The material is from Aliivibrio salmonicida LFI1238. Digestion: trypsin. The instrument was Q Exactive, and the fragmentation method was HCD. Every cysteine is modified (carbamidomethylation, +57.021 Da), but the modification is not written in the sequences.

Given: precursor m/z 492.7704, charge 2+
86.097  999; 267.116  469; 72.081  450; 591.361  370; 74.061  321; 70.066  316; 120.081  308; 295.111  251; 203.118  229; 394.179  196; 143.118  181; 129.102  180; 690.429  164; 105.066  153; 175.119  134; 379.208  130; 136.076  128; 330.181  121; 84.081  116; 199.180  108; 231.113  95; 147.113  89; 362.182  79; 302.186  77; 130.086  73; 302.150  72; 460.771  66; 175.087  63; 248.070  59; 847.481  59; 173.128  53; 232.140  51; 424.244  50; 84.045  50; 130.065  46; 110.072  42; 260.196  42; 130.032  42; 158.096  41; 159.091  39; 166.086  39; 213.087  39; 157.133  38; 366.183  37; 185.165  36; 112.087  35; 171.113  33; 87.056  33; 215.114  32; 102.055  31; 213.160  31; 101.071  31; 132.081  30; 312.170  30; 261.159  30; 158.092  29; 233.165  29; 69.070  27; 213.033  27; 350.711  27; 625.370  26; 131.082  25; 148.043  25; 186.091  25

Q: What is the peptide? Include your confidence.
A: M[+15.9949]FVVIFGR [99%]

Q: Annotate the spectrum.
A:
m/z 72.081: Imm-V
m/z 86.097: Imm-L/I
m/z 112.087: Imm-R-NH3
m/z 120.081: Imm-F
m/z 158.092: y1-NH3
m/z 175.119: y1
m/z 185.165: int(VI-CO)
m/z 213.160: int(VI)
m/z 215.114: y2-NH3
m/z 231.113: b2-CH4SO
m/z 232.140: y2
m/z 233.165: int(IF-CO)
m/z 261.159: int(IF)
m/z 267.116: a2
m/z 295.111: b2
m/z 330.181: b3-CH4SO
m/z 362.182: y3-NH3
m/z 366.183: a3
m/z 379.208: y3
m/z 394.179: b3
m/z 460.771: precursor-CH4SO^2
m/z 591.361: y5
m/z 690.429: y6

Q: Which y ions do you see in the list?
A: y1, y2, y3, y5 and y6.